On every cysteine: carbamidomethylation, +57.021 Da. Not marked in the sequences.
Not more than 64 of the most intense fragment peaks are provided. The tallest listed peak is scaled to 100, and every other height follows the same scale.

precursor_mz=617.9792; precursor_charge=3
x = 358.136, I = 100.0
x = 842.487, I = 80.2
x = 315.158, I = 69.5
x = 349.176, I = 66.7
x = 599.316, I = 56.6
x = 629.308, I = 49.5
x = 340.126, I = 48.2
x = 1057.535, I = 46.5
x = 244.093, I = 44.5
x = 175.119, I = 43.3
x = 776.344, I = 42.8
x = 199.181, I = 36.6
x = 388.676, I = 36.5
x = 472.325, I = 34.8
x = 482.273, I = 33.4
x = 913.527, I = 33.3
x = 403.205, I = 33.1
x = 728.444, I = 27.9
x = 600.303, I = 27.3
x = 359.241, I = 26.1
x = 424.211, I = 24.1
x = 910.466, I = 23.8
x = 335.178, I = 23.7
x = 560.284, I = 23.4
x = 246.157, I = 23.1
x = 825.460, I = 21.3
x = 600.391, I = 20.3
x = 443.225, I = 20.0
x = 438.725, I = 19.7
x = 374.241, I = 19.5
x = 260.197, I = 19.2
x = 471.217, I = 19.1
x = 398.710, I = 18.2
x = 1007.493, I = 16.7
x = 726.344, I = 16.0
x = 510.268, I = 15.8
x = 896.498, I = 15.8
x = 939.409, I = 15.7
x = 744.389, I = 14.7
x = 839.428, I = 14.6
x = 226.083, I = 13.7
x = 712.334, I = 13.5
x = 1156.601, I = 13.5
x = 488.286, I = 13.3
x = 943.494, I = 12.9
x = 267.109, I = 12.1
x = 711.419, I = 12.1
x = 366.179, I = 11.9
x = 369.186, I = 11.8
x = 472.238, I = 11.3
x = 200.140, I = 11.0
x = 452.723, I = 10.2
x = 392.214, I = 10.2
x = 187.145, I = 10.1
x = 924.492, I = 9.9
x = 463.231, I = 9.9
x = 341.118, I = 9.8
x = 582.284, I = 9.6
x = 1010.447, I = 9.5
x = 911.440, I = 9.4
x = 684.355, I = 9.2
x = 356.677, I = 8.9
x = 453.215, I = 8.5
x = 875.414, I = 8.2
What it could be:
  (+42.01)-RGEIMM(+15.99)YANQQLLAR, probability 80%
  another sequence or form, probability 20%
Neutral mass: 1850.916 Da
Interpreted peaks: 175.12 [y1] | 246.16 [y2] | 315.16 [b5(2+)] | 359.24 [y3] | 388.68 [b6(2+)] | 472.33 [y4] | 629.31 [b5] | 711.42 [y6-NH3] | 728.44 [y6] | 776.34 [b6] | 825.46 [y7-NH3] | 842.49 [y7] | 875.41 [b7-CH4SO] | 896.50 [y8-NH3] | 913.53 [y8] | 939.41 [b7] | 1010.45 [b8]

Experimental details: The biological source of the sample is Bombyx mori. Proteins were proteolysed with trypsin. The measurements used Orbitrap Exploris 480 as the mass spectrometer and HCD for fragmentation.